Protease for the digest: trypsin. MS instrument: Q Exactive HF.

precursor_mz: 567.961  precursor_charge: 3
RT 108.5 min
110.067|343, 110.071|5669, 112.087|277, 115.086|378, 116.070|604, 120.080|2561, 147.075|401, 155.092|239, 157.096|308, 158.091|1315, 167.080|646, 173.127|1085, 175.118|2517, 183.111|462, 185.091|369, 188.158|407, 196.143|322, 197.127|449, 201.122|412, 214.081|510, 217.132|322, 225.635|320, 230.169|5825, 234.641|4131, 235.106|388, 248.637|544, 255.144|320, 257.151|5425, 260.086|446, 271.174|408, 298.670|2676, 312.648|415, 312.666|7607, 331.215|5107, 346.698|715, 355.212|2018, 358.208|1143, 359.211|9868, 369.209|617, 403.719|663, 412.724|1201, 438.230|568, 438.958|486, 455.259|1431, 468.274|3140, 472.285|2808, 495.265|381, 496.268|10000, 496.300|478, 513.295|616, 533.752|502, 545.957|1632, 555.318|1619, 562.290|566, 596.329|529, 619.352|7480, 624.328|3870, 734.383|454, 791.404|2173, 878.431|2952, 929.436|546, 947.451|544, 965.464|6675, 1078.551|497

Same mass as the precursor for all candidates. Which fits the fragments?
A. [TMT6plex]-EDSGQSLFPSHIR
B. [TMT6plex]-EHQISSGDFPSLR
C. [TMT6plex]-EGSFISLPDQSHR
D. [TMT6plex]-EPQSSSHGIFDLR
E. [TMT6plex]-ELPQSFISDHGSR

Answer B: [TMT6plex]-EHQISSGDFPSLR. Series b and y, matched ions: 2 for A, 15 for B, 2 for C, 2 for D and 2 for E.

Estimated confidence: 99%
Fragment ions: 110.071 is imm. H, 112.087 is imm. R-NH3, 120.080 is imm. F, 157.096 is int PS-CO, 158.091 is y1-NH3, 167.080 is int PS-H2O, 173.127 is int IS-CO, 175.118 is y1, 183.111 is int IS-H2O, 185.091 is int PS, 201.122 is int IS, 230.169 is tag ion, 248.637 is b2 2+, 260.086 is int SGD, 271.174 is y2-NH3, 312.666 is b3 2+, 331.215 is a1, 358.208 is y3-NH3, 359.211 is b1, 369.209 is b4 2+, 403.719 is b5-H2O 2+, 412.724 is b5 2+, 455.259 is y4-NH3, 468.274 is a2, 472.285 is y4, 496.268 is b2, 533.752 is b8-NH3 2+, 562.290 is precursor-NH3 3+, 596.329 is a3, 619.352 is y5, 624.328 is b3, 734.383 is y6, 791.404 is y7, 878.431 is y8, 947.451 is y9-H2O, 965.464 is y9, 1078.551 is y10